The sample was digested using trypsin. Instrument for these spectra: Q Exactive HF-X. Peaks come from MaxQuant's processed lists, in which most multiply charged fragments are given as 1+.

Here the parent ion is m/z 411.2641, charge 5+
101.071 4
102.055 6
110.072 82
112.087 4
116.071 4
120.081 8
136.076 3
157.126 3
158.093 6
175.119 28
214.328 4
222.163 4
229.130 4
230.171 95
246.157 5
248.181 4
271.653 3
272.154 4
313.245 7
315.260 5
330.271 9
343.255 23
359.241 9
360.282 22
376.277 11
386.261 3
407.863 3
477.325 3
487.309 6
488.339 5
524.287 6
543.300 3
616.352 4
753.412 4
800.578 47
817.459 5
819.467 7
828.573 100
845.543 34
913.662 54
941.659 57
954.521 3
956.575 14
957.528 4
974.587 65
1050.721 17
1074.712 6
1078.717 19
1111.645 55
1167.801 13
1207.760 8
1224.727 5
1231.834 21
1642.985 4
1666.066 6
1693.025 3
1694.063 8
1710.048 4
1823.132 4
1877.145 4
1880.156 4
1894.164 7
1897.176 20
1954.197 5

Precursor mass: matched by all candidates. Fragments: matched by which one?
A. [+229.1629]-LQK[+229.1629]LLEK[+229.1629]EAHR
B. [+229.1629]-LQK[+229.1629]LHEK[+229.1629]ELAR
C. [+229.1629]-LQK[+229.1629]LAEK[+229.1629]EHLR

Choice B ([+229.1629]-LQK[+229.1629]LHEK[+229.1629]ELAR). Match counts for b and y ions: 7 for A, 14 for B and 7 for C.

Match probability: 99%
Fragment assignments:
imm. Q: 101.071
imm. E: 102.055
imm. H: 110.072
imm. R-NH3: 112.087
y1-NH3: 158.093
y1: 175.119
y2-NH3: 229.130
tag ion: 230.171
y2: 246.157
a1: 315.260
b1: 343.255
y3: 359.241
p-NH3^5: 407.863
internal EK[+229.1629]: 487.309
internal EK[+229.1629]E: 616.352
internal HEK[+229.1629]E: 753.412
a3: 800.578
b3: 828.573
y5: 845.543
a4: 913.662
b4: 941.659
y6-H2O: 956.575
y6: 974.587
a5: 1050.721
b5: 1078.717
y7: 1111.645
b6: 1207.760
y8: 1224.727
a8: 1666.066
y10-NH3: 1693.025
b8: 1694.063
y10: 1710.048